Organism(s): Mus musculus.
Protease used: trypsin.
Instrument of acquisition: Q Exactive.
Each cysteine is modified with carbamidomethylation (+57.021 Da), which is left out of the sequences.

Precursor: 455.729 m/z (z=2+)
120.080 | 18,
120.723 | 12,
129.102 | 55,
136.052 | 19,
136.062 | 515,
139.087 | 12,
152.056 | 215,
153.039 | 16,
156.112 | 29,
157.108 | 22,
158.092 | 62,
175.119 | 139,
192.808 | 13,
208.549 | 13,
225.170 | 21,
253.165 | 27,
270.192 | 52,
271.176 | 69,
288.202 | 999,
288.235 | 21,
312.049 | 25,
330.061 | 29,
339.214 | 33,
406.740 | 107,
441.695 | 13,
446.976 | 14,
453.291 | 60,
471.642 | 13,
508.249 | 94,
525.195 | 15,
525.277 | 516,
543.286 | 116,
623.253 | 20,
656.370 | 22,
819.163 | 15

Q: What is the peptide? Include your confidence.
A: RLS(ph)ADLR
Conf.: 0.99

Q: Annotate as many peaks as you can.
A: y2 288.202, b5-H3PO4 525.277, y1 175.119, y5-H3PO4 543.286, parent-H3PO4^2 406.740, y2-NH3 271.176, y1-NH3 158.092, b2 270.192, b3-H3PO4 339.214, b2-NH3 253.165, y6-H3PO4 656.370, y1-H2O 157.108, b5 623.253